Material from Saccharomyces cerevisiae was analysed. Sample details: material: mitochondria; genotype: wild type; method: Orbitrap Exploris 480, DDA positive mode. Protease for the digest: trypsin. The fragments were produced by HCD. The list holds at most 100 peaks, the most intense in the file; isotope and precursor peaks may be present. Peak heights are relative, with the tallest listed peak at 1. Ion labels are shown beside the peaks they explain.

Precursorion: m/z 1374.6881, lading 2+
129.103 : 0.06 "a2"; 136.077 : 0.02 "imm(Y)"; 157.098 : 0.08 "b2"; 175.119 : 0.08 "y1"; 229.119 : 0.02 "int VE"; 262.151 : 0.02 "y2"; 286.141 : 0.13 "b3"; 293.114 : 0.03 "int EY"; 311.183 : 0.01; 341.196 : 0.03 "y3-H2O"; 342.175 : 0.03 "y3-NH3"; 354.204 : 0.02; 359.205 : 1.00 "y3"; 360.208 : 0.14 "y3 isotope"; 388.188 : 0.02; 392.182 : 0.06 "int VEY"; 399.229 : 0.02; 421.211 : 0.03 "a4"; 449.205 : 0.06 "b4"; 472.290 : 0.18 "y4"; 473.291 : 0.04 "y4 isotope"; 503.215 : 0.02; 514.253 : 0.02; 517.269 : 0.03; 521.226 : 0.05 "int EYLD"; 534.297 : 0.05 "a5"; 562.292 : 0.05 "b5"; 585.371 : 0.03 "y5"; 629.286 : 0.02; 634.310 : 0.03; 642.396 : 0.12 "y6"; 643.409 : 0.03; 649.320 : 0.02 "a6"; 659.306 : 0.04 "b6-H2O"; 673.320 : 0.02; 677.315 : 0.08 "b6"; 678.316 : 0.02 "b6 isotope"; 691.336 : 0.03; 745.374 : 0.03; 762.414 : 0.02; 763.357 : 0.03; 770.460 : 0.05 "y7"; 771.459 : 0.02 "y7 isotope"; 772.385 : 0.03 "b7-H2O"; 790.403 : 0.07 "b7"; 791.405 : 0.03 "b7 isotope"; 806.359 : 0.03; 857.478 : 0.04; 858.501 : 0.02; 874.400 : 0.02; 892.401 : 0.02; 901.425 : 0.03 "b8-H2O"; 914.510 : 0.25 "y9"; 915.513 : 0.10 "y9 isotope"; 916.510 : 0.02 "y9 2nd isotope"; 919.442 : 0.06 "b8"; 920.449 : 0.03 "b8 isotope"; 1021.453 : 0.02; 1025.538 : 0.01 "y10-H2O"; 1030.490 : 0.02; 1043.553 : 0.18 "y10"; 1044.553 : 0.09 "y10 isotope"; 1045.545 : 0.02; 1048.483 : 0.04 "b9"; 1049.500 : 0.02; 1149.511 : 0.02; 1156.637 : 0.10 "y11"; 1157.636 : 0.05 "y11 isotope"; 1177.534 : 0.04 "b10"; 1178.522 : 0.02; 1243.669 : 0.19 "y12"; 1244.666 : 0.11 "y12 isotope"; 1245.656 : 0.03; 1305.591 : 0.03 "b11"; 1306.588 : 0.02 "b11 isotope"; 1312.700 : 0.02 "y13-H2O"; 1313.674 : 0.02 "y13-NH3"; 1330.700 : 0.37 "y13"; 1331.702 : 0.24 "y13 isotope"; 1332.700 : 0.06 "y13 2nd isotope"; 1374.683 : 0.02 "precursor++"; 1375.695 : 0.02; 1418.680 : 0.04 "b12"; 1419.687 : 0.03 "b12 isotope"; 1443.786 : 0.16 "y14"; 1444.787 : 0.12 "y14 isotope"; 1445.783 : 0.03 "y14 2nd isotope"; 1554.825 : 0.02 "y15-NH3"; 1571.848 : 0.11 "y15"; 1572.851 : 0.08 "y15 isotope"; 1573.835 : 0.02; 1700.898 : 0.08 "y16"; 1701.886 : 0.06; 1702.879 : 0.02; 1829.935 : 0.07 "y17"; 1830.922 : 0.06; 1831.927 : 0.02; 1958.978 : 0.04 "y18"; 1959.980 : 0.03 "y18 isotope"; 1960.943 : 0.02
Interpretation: GVEYLDLEEEQLSSLEGSQGLIPSR [secure]
Modified residues: none
Formula: C118H190N30O45
Calculated monoisotopic mass: 2747.3501 Da
Share of listed intensity explained: 87%
Backbone bonds with an ion: 22 of 24
Taxon: Saccharomyces cerevisiae
Precursor neutral mass: 2747.362 Da
Residues the ladder does not order: G1-V2, G17-S18